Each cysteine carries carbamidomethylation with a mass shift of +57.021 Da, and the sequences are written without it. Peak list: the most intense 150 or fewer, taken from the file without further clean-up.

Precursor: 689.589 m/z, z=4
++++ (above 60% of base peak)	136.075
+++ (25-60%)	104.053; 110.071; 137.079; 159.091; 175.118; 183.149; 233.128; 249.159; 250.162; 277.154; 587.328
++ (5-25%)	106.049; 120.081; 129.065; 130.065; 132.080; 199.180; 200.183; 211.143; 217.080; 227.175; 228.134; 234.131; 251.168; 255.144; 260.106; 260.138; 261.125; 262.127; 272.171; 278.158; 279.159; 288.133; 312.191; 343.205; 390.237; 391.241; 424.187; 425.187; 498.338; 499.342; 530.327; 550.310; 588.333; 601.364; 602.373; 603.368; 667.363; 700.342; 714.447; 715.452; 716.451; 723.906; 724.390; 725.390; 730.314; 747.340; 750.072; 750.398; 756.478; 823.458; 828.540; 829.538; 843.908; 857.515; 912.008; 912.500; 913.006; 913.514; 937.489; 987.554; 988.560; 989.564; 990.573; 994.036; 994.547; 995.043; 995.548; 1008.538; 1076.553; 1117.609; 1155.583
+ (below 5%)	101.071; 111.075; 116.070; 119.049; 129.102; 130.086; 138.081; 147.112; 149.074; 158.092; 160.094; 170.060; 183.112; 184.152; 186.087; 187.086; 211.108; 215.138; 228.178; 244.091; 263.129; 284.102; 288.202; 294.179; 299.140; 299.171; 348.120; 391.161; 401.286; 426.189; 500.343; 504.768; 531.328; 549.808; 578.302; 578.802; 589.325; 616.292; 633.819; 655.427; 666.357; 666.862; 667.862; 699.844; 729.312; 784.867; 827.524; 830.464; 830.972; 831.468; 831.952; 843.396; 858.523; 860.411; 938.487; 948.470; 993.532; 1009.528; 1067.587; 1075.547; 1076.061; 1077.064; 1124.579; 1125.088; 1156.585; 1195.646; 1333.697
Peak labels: 104.053 (immonium M), 110.071 (immonium H), 111.075 (immonium H isotope), 120.081 (immonium F), 158.092 (y1-NH3), 159.091 (immonium W), 160.094 (immonium W isotope), 175.118 (y1), 211.108 (b2-NH3), 228.134 (b2), 255.144 (y2-NH3), 272.171 (y2), 294.179 (internal-PIT-H2O), 299.171 (b3), 312.191 (internal-PIT), 343.205 (y3), 348.120 (internal-SEM), 391.161 (internal-NEF), 504.768 (y9++), 578.302 (y10++), 578.802 (y10++ isotope), 587.328 (y5), 588.333 (y5 isotope), 616.292 (b6), 633.819 (y11-H2O++), 699.844 (y12++), 700.342 (y12++ isotope), 724.390 (y6), 725.390 (y6 isotope), 729.312 (b7-H2O), 730.314 (b7-NH3), 747.340 (b7), 823.458 (y7), 843.396 (b8-NH3), 860.411 (b8), 937.489 (y8), 938.487 (y8 isotope), 948.470 (y16++), 1008.538 (y9), 1155.583 (y10), 1156.585 (y10 isotope)
Putative IDs:
- LNATSEMLPITWNEFANVHPFAPR | fairly high, 90%
Elemental formula: C126H187N33O35S; Matched intensity: 28%; Cleavages seen: 15 of 23; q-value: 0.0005; Observed mass: 2754.327 Da; Stretches of unproven order: L1-N2, T4-E6, P9-W12, N13-E14, P20-F21

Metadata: Digestion: trypsin. Spectra from Q Exactive, fragmentation method HCD.